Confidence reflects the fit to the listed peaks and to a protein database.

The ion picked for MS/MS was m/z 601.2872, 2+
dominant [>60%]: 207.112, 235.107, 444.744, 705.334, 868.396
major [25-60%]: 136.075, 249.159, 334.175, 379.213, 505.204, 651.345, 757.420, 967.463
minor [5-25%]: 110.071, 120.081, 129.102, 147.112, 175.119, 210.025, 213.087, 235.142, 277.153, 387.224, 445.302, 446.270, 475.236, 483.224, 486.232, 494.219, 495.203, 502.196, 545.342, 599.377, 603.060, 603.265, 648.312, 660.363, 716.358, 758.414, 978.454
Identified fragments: y1 +K = 147.112; y6 = 648.312; y7 +G = 705.334; y8 +Y = 868.396; y9 +V = 967.463; b2 +SF = 235.107; b3 +V = 334.175; y1-H2O = 129.102; a2 = 207.112; imm F = 120.081; imm Y = 136.075
Best candidate: SFVYGGC(cam)LGNK - 0.99
Chemical formula: C53H80N14O16S
Matched intensity: 45%
Source protein: Kunitz-type protease inhibitor 1 (SPINT1, O43278)
Position in protein: 277-287
Taxon: Homo sapiens
Observed mass: 1200.560 Da
Stretches of unproven order: S1-F2, G6-N10

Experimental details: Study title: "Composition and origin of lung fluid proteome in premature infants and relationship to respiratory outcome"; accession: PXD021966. The sample analysed here came from Homo sapiens. Recorded for this sample: material: tracheal aspirate; clinical group: intubated premature infant with lung injury. The protein sample was treated with trypsin for digestion. MS/MS on Q Exactive, fragmentation by HCD.